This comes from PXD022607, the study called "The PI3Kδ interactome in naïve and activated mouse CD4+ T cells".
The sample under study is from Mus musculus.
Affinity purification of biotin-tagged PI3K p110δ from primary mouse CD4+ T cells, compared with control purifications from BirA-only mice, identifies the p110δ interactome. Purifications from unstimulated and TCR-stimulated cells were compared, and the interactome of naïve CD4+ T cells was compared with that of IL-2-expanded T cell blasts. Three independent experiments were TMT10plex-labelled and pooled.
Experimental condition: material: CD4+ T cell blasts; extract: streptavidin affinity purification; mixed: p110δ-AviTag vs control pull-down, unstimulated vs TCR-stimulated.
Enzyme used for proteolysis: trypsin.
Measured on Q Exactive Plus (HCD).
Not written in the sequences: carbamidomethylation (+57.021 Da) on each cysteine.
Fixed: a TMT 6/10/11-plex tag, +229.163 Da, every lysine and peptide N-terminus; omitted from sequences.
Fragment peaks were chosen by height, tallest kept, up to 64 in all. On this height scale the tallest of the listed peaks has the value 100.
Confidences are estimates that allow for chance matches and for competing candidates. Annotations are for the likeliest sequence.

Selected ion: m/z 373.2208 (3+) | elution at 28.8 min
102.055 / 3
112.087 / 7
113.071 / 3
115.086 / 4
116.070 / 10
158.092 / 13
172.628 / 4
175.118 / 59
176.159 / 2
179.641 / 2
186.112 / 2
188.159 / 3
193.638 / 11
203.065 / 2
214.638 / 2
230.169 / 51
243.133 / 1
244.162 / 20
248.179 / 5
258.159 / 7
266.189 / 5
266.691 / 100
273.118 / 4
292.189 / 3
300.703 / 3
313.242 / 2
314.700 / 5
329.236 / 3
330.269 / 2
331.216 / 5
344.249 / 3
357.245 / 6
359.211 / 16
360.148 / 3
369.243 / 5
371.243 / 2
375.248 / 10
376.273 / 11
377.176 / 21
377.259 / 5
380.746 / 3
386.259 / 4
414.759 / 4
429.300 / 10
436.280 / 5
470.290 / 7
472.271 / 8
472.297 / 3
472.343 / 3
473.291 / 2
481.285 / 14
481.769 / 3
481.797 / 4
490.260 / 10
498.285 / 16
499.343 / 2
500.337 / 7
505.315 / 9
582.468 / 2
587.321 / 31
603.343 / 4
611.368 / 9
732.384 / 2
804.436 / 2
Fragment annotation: 175.118 y1; 377.176 y3; 490.260 y4; 603.343 y5; 732.384 y6; 193.638 b1^2; 258.159 b2^2; 314.700 b3^2; 371.243 b4^2; 414.759 b5^2; 472.271 b6^2; 158.092 y1-17; 273.118 y2-17; 360.148 y3-17; 498.285 b2-17; 611.368 b3-17; 102.055 immonium E; 112.087 immonium R-17; 230.169 whole tag
Suggested sequence: REILSDR 0.99
Formula: C44[13C]4H85N14[15N]O15 | Calculated mass: 1116.6454 Da | Error: -4.3 ppm | Bond coverage: 6 of 6 | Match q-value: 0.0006 | Protein: Serine/threonine-protein phosphatase 1 regulatory subunit 10 (Ppp1r10, Q80W00) | Protein's organism: Mus musculus | Order taken from the database: none